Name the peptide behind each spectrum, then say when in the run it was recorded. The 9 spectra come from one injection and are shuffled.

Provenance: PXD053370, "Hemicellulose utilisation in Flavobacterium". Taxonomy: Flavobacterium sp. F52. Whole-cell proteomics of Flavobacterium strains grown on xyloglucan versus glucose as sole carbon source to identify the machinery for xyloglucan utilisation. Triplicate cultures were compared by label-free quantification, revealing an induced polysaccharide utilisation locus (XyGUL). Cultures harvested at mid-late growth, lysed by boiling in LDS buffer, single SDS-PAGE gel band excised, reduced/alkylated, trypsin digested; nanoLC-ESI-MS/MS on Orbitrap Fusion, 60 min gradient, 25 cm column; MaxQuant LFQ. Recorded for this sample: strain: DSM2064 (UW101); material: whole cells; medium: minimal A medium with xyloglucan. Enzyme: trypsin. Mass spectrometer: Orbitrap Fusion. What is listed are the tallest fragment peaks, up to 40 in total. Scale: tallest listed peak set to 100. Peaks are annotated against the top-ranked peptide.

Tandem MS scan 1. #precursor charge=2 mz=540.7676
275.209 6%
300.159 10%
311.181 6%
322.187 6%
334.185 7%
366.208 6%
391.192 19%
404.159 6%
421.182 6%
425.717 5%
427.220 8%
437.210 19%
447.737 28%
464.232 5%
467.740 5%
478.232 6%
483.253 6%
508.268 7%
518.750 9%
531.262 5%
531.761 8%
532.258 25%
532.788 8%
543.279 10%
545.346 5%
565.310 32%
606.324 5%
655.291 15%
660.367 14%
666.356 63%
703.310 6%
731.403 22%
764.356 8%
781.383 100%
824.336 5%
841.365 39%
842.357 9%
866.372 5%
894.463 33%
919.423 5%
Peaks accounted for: y3 at 437.210, y4 at 565.310, y5 at 666.356, y6 at 781.383, y6^2 at 391.192, y7 at 894.463, y7^2 at 447.737, y8^2 at 483.253, b3 at 300.159, y6-NH3 at 764.356, precursor-H2O^2 at 531.761, precursor-NH3^2 at 532.258
ID: DAIDTKFDR (99%)
Recorded at 17.2 min

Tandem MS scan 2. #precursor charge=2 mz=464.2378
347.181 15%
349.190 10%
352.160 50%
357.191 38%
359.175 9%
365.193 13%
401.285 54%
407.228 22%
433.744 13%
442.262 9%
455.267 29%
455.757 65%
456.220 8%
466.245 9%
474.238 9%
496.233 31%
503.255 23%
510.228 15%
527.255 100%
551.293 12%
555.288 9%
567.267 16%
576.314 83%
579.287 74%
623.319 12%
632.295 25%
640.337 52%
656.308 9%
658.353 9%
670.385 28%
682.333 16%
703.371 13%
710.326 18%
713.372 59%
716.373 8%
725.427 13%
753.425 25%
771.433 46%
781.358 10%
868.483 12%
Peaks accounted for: y3 at 349.190, y5 at 576.314, y6 at 713.372, y6^2 at 357.191, b3 at 352.160, b5 at 579.287, b6 at 710.326, b7 at 781.358, a5 at 551.293, a6 at 682.333, int LNM at 359.175, int HLN at 365.193, int HLNM at 496.233
ID: DVHLNMAK (99%)
Probable second peptide in the scan: RTGPDLLR, 2+, precursor 464.27. Ions: y3 at 401.285, b5 at 527.255, b6 at 640.337, y6 at 670.385, b7 at 753.425, y7 at 771.433
Recorded at 15.9 min

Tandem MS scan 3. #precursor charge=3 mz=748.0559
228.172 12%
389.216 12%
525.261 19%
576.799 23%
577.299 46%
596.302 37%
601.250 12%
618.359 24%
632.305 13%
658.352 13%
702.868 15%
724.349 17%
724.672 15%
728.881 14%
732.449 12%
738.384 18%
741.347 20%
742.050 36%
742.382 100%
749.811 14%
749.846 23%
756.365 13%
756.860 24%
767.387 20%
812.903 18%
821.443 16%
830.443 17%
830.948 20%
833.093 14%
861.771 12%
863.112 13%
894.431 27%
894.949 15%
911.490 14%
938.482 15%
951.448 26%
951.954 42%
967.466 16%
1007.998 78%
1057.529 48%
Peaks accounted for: y5 at 525.261, y6 at 596.302, y9 at 967.466, y11^2 at 576.799, y14^2 at 756.365, y15^2 at 812.903, y16^2 at 894.431, y17^2 at 951.448, y18^2 at 1007.998, y19^2 at 1057.529, b2 at 228.172, b5 at 618.359, b12^2 at 702.868, b13^2 at 767.387, b17^2 at 938.482, y12-H2O^2 at 632.305, precursor-H2O^3 at 742.050, precursor-NH3^3 at 742.382, y14^2 isotope at 756.860, y17^2 isotope at 951.954
ID: KVINYITEEGKEEIAASYGK (99%)
Recorded at 27.7 min

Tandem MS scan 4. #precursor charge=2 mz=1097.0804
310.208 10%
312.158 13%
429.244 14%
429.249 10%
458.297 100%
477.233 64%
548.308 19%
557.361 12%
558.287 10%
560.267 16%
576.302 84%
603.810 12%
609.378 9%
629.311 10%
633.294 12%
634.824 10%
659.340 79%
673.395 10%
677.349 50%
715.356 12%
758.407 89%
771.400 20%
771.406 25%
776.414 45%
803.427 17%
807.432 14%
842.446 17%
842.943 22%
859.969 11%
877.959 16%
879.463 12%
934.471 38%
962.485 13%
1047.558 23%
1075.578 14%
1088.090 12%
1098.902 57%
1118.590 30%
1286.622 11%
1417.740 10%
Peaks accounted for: y4 at 458.297, y5 at 557.361, y7 at 803.427, y8 at 934.471, y9 at 1047.558, y10 at 1118.590, y13 at 1417.740, b4 at 477.233, b5 at 576.302, b6 at 677.349, b7 at 776.414, b9 at 962.485, b3-H2O at 312.158, b5-H2O at 558.287, b6-H2O at 659.340, b7-H2O at 758.407, a5 at 548.308, int IAIM at 429.249
ID: VTEFVTVGEIAIMMDVPITK (99%)
Recorded at 47.1 min

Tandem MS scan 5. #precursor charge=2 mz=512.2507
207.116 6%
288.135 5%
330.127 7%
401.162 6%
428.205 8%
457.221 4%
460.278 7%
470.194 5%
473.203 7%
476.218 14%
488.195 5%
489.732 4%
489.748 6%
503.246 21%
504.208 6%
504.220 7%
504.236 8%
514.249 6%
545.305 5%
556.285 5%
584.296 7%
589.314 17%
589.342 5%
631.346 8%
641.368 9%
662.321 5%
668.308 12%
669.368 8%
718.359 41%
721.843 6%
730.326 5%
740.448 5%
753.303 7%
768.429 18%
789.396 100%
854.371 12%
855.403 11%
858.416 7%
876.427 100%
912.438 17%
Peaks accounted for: y4 at 460.278, y5 at 589.314, y6 at 718.359, y7 at 789.396, y8 at 876.427, y8-H2O at 858.416, b3-H2O at 288.135, precursor-H2O^2 at 503.246, int AEE at 330.127, int AEEA at 401.162
ID: FSAEEALEK (99%)
Recorded at 22.5 min

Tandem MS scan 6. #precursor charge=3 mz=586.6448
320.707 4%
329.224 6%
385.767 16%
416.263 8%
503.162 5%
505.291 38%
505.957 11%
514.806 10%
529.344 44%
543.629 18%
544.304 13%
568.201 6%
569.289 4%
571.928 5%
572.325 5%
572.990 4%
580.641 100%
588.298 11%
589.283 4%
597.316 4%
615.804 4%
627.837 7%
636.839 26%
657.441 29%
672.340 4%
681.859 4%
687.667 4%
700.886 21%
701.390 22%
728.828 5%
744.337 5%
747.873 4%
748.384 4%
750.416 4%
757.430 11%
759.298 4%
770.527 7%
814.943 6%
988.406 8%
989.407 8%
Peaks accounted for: y3 at 416.263, y4 at 529.344, y5 at 657.441, y5^2 at 329.224, y6 at 770.527, y6^2 at 385.767, y8^2 at 514.806, y9^2 at 572.325, y10^2 at 636.839, y11^2 at 700.886, y12^2 at 757.430, y12^3 at 505.291, y13^2 at 814.943, y13^3 at 543.629, b8 at 988.406, y5-NH3^2 at 320.707, y10-H2O^2 at 627.837, precursor-H2O^3 at 580.641, int EDEE at 503.162, y11^2 isotope at 701.390, b8 isotope at 989.407
ID: EDLKEDEEIKLLQR (99%)
Recorded at 26.9 min

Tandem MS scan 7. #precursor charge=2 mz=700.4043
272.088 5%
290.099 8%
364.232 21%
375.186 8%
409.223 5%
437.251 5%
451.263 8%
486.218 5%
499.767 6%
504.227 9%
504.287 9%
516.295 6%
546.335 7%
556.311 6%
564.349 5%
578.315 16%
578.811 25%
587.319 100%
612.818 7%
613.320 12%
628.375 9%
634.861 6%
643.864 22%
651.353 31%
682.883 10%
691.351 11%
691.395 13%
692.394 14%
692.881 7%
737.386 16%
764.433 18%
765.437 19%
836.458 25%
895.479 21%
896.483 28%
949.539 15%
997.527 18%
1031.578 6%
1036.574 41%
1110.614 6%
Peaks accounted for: y6 at 737.386, y7 at 836.458, y8 at 949.539, y9 at 1036.574, y10^2 at 587.319, y11^2 at 643.864, b3 at 364.232, b4 at 451.263, b5 at 564.349, y10-H2O^2 at 578.315, y10-NH3^2 at 578.811, y11-H2O^2 at 634.861, b5-H2O at 546.335, precursor-H2O^2 at 691.395, int HSLV at 437.251
ID: LLHSLVQSLYAR (99%)
Probable second peptide in the scan: SSDLTMLFSNKR, 2+, precursor 699.85. Ions: b3 at 290.099, b5 at 504.227, y4 at 504.287, y5 at 651.353, y6 at 764.433, y7 at 895.479
Recorded at 31.5 min

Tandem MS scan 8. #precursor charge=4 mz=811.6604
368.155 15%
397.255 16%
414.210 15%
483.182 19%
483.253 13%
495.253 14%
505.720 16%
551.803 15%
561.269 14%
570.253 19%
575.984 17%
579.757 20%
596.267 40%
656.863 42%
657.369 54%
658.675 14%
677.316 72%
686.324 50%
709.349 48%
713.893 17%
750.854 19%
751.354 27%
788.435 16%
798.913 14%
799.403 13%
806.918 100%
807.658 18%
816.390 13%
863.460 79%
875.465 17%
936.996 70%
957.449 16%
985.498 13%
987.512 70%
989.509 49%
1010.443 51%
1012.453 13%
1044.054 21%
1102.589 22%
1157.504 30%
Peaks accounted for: y3 at 397.255, y6 at 788.435, y7 at 875.465, y8 at 989.509, y8^2 at 495.253, y9 at 1102.589, y9^2 at 551.803, y11^2 at 656.863, y12^2 at 713.893, y14^2 at 806.918, y15^2 at 863.460, y15^3 at 575.984, y16^2 at 936.996, y17^2 at 987.512, y17^3 at 658.675, y18^2 at 1044.054, b3 at 368.155, b4 at 483.182, b5 at 596.267, b6 at 709.349, b9 at 1010.443, b9^2 at 505.720, b10 at 1157.504, b12^2 at 686.324, b14^2 at 816.390, b10-H2O^2 at 570.253, b12-H2O^2 at 677.316, b13-H2O^2 at 750.854, b17-H2O^2 at 957.449, y11^2 isotope at 657.369, b13-H2O^2 isotope at 751.354
ID: EHTDIIGEDFLTFLGENPLLNSYDIHLK (99%)
Recorded at 46.3 min

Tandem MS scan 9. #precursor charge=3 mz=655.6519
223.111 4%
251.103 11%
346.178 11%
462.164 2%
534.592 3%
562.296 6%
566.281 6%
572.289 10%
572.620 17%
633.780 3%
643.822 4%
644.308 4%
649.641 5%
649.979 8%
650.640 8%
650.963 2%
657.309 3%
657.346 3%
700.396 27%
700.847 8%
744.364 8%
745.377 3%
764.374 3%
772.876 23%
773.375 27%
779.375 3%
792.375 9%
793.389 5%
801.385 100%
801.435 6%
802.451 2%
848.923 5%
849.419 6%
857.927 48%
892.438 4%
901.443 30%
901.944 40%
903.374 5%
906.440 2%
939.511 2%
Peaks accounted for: y6 at 700.396, y10^2 at 562.296, y11^2 at 643.822, y12^2 at 700.847, y13^2 at 744.364, y14^2 at 772.876, y15^2 at 801.385, y15^3 at 534.592, y16^2 at 857.927, y16^3 at 572.289, y17^2 at 901.443, b2 at 251.103, y15-H2O^2 at 792.375, y16-H2O^2 at 848.923, y16-NH3^2 at 849.419, y17-H2O^2 at 892.438, b3-H2O at 346.178, precursor-NH3^3 at 649.979, y16^3 isotope at 572.620, y14^2 isotope at 773.375, y17^2 isotope at 901.944
ID: YSIGGSNYGQHTPEVVTR (99%)
Recorded at 22.7 min